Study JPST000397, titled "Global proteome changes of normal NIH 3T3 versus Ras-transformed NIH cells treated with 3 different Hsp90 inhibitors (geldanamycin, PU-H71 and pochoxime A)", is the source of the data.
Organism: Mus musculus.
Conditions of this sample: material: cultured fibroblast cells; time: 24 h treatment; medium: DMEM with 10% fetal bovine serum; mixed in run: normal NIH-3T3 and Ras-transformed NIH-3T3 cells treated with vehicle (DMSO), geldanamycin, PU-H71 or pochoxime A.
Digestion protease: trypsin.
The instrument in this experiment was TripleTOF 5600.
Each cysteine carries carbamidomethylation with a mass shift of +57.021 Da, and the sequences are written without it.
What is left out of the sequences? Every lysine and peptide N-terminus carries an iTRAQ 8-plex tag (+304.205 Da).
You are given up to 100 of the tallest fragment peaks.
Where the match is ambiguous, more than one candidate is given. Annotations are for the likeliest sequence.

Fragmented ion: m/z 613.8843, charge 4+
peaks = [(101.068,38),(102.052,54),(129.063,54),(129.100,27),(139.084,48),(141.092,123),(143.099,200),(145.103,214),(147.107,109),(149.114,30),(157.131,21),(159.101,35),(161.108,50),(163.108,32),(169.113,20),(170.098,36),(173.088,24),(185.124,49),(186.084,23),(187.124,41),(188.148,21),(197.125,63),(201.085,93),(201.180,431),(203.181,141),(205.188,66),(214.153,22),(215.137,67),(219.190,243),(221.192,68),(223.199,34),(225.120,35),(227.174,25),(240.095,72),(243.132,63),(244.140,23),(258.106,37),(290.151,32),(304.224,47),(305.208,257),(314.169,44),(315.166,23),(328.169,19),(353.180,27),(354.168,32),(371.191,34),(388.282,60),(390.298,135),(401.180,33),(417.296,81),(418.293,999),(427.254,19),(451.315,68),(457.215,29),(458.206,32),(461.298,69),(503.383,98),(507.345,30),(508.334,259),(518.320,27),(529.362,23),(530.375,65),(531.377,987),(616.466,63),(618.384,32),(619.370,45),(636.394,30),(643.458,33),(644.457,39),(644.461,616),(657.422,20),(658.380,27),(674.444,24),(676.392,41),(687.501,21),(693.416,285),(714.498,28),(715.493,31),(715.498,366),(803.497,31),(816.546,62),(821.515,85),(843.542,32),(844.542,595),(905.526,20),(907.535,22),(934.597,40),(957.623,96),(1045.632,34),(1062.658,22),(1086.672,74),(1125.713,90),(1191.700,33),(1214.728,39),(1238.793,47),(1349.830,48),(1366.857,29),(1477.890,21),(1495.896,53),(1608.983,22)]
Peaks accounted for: internal GQ (186.084), internal AE (201.085), internal EL-CO (215.137), internal EL-H2O (225.120), internal LL (227.174), internal EQ-H2O (240.095), internal EL (243.132), internal EQ (258.106), internal LAE (314.169), internal LEQ-H2O (353.180), internal LEQ (371.191), a1 (390.298), b1 (418.293), internal LLAE (427.254), y1 (451.315), a2 (503.383), y2 (508.334), b2 (531.377), a3 (616.466), y3-H2O (618.384), y3-NH3 (619.370), y3 (636.394), b3 (644.461), internal QLK (674.444), y4-NH3 (676.392), a4 (687.501), y4 (693.416), b4 (715.498), a5 (816.546), b5 (844.542), b6 (957.623), b7 (1086.672), y5 (1125.713), b8 (1214.728), y6 (1238.793), y7-NH3 (1349.830), y7 (1366.857), y8-H2O (1477.890), y8 (1495.896), y9 (1608.983)
Best match: ILLAELEQLKGQGK, almost certain, 99%
Chemical formula: C90[13C]21H194N27[15N]3O30; Organism: Mus musculus; Precursor neutral mass: 2451.508 Da